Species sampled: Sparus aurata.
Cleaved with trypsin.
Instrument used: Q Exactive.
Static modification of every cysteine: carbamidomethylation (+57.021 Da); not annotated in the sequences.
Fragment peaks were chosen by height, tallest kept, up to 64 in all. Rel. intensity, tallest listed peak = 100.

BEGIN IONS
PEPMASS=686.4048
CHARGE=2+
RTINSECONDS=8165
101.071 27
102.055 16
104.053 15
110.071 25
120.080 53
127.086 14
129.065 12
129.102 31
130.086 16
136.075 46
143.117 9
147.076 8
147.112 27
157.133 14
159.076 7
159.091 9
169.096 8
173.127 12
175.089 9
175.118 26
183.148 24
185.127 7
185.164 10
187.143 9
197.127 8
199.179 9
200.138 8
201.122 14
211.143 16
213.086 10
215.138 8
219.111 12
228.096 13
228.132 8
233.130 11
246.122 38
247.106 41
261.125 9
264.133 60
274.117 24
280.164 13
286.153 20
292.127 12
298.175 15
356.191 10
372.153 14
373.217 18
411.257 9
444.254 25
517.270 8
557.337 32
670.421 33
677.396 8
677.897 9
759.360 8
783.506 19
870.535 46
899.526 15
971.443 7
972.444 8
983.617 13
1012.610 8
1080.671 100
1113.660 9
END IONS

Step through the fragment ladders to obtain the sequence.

Charge 2+ and m/z 686.4048 put the neutral mass of the precursor at 1370.795 Da.

y series, reading in from the C-terminus, initial value water plus a proton (19.018):
y1 175.118: +156.100 = R
y3 373.217: +198.099 = a gap that fits P + T (order open)
y4 444.254: +71.037 = A
y5 557.337: +113.083 = L/I
y6 670.421: +113.084 = L/I
y7 783.506: +113.085 = L/I
y8 870.535: +87.029 = S
y9 983.617: +113.082 = L/I
y10 1080.671: +97.054 = P
Going from the last y ion to the whole peptide (MH+): 291.13 = a gap that fits Q + Y (order open)

These steps get as far as <gap 291.13>PLSLLLA<gap 198.099>R, leaving the gaps open. L = Leu or Ile.

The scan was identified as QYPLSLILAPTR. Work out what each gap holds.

291.13 = QY (calculated 291.122)
198.099 = PT (calculated 198.100)
Its calculated mass is 1370.792 Da, and the precursor gives 1370.795.

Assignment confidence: 0.99
Interpreted peaks:
- a1, 101.071
- Y immonium, 136.075
- int LA-CO, 157.133
- int AP, 169.096
- int LS-CO, 173.127
- y1, 175.118
- int PL-CO, 183.148
- int LA, 185.127
- int LS, 201.122
- int PL, 211.143
- a2, 264.133
- b2-H2O, 274.117
- int PLS-H2O, 280.164
- b2, 292.127
- int PLS, 298.175
- y3-NH3, 356.191
- b3-NH3, 372.153
- y3, 373.217
- int PLSL, 411.257
- y4, 444.254
- y5, 557.337
- y6, 670.421
- precursor-H2O 2+, 677.396
- precursor-H2O 2+ iso1, 677.897
- y7, 783.506
- y8, 870.535
- y9, 983.617
- y10, 1080.671